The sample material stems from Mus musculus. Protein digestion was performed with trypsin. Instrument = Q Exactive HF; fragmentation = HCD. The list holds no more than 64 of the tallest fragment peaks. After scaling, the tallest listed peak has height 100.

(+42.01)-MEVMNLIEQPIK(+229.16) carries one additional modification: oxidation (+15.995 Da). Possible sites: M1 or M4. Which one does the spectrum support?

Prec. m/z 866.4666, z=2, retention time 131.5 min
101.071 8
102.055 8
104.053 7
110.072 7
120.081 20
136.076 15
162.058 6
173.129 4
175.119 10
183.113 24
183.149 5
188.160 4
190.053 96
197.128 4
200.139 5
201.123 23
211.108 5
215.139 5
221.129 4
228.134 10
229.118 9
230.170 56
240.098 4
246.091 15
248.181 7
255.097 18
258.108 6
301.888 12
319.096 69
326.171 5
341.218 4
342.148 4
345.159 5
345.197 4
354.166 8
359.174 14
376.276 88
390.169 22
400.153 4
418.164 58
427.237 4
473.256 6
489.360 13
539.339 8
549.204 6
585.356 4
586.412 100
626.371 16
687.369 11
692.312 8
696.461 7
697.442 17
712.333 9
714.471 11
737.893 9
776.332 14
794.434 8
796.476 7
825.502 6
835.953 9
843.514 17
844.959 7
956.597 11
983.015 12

M1 carries the modification: (+42.01)-M(+15.99)EVMNLIEQPIK(+229.16). The site that agrees with b1 at 190.053, b2 at 319.096 and b3 at 418.164 is M1 and not M4.

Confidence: 99%
Fragment annotation: imm. Q (101.071) | imm. E (102.055) | imm. M (104.053) | a1 (162.058) | b1 (190.053) | NL-CO internal (200.139) | EV-CO internal (201.123) | EV-H2O internal (211.108) | NL internal (228.134) | EV internal (229.118) | whole tag (230.170) | EQ-H2O internal (240.098) | MN internal (246.091) | b2-CH4SO (255.097) | EQ internal (258.108) | b2 (319.096) | NLI internal (341.218) | VMN internal (345.159) | b3-CH4SO (354.166) | MNL internal (359.174) | y1 (376.276) | a3 (390.169) | b3-H2O (400.153) | b3 (418.164) | y2 (489.360) | b4 (549.204) | y3 (586.412) | y4-H2O (696.461) | y4-NH3 (697.442) | b6-CH4SO (712.333) | y4 (714.471) | b6 (776.332) | y5-H2O (825.502) | y5 (843.514) | y6 (956.597)